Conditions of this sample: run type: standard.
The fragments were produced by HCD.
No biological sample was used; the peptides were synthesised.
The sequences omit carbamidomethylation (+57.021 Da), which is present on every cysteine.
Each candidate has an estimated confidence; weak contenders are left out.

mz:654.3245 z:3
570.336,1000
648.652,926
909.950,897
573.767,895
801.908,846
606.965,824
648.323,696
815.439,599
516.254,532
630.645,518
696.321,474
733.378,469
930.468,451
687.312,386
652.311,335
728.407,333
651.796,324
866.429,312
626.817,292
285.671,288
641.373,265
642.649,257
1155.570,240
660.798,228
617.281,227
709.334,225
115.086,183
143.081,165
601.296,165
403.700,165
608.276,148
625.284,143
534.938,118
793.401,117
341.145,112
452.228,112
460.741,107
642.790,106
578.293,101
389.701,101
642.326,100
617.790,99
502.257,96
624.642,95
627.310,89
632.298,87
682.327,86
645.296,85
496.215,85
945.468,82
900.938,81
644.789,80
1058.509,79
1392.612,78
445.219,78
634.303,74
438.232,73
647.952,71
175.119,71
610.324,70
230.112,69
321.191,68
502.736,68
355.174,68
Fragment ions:
m/z 115.086: a2
m/z 143.081: b2
m/z 175.119: y1
m/z 230.112: b3
m/z 285.671: y5^2
m/z 321.191: y6^2
m/z 341.145: b4-18
m/z 355.174: b7^2
m/z 403.700: b8^2
m/z 452.228: b9^2
m/z 496.215: b5
m/z 516.254: b10^2
m/z 570.336: y5
m/z 573.767: b11^2
m/z 578.293: y11^2
m/z 606.965: y17^3
m/z 608.276: b12-18^2
m/z 617.281: b12^2
m/z 626.817: y12^2
m/z 630.645: y18^3
m/z 634.303: b6-18
m/z 641.373: y6
m/z 648.323: precursor-18^3
m/z 648.652: precursor-17^3
m/z 651.796: b13-18^2
m/z 652.311: b6
m/z 660.798: b13^2
m/z 687.312: b14-18^2
m/z 696.321: b14^2
m/z 709.334: b7
m/z 728.407: y7
m/z 733.378: y14^2
m/z 793.401: y15-17^2
m/z 801.908: y15^2
m/z 815.439: y8
m/z 866.429: y16^2
m/z 900.938: y17-18^2
m/z 909.950: y17^2
m/z 930.468: y9
m/z 945.468: y18^2
m/z 1058.509: y10
m/z 1155.570: y11
Proposed peptide: AASEHRGPPQDSSAPLQGR
Assignment confidence: very strong, 99%
Theoretical neutral mass: 1959.9511 Da
Error: +0.3 ppm
Cleavages seen: 15 of 18
Observed mass: 1959.952 Da
Residues the ladder does not order: P15-G18